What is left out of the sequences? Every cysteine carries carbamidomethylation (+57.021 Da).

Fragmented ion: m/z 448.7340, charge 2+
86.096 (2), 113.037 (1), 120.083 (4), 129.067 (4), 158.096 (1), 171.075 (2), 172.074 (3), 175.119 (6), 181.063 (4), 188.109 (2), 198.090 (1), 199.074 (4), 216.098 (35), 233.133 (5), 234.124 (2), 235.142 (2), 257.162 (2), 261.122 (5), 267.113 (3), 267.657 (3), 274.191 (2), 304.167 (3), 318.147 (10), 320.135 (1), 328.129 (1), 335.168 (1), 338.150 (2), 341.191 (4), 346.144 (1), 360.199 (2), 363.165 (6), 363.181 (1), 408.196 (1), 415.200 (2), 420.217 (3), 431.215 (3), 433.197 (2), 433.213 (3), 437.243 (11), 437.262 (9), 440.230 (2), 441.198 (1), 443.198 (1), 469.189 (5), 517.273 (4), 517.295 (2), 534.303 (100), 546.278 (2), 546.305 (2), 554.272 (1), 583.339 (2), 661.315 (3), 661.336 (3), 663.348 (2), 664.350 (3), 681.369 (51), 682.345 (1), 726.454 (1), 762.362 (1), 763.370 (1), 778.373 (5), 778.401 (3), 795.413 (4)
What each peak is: 175.119 = y1, 274.191 = y2, 437.243 = y3, 534.303 = y4, 267.657 = y4^2, 681.369 = y5, 341.191 = y5^2, 795.413 = y6, 216.098 = b2, 363.165 = b3, 257.162 = y2-NH3, 420.217 = y3-NH3, 517.273 = y4-NH3, 664.350 = y5-NH3, 778.401 = y6-NH3, 198.090 = b2-H2O, 199.074 = b2-NH3, 346.144 = b3-NH3, 443.198 = b4-NH3, 335.168 = a3, 440.230 = p-NH3^2, 261.122 = int. PY, 120.083 = imm. F
Candidates, best first:
1. TNFPYVR 99%
PTMs: none
Chemical formula: C42H61N11O11
Calculated mass: 895.4552 Da
Organism: Homo sapiens
Observed mass: 895.453 Da
Order not shown by the fragments: none

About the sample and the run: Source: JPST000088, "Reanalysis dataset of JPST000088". This one is from Homo sapiens. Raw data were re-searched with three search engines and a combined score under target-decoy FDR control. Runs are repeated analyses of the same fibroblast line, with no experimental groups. Enzymatic digestion was performed using trypsin. Analysis was carried out on TripleTOF 5600.